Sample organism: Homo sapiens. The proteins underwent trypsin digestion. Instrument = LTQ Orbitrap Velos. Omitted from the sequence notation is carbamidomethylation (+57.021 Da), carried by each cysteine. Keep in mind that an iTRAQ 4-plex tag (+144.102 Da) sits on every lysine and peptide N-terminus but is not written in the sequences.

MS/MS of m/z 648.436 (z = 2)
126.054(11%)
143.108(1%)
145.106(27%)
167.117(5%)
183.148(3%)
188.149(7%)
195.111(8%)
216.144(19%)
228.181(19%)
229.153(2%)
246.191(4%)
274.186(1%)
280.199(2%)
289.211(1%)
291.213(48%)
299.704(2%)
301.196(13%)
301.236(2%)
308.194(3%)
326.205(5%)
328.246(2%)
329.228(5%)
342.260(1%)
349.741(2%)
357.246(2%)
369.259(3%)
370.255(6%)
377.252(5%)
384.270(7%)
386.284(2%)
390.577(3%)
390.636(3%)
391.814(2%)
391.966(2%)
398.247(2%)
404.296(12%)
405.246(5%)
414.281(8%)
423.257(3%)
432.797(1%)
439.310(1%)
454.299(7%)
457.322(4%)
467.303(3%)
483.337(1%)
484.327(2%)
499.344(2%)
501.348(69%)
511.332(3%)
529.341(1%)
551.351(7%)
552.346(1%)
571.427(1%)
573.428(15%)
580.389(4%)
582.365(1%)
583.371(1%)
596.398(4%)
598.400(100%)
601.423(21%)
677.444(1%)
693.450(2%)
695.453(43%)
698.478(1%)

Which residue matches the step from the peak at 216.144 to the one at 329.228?
The step is 113.084; leucine or isoleucine (L/I) has residue mass 113.084 and matches it.

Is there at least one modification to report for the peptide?
Negative.

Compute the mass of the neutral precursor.
1294.857 Da, found by subtracting 1.00728 from the m/z and multiplying the difference by 2.

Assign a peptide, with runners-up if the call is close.
ALKPPPIK
Chance of being right: 0.90

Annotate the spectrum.
intact tag at 145.106, PP-CO internal at 167.117, a1 at 188.149, PP internal at 195.111, b1 at 216.144, y1-NH3 at 274.186, y1 at 291.213, y4^2 at 299.704, a2 at 301.236, PPI internal at 308.194, b2 at 329.228, KP-CO internal at 342.260, b4^2 at 349.741, KP internal at 370.255, y2-H2O at 386.284, y2 at 404.296, PPPI internal at 405.246, KPP internal at 467.303, y3-H2O at 483.337, y6^2 at 484.327, y3 at 501.348, a3 at 573.428, y4-H2O at 580.389, y4 at 598.400, b3 at 601.423, y5 at 695.453, b4 at 698.478

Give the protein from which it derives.
X-ray repair cross-complementing protein 6 (XRCC6, P12956), residues 280 to 287.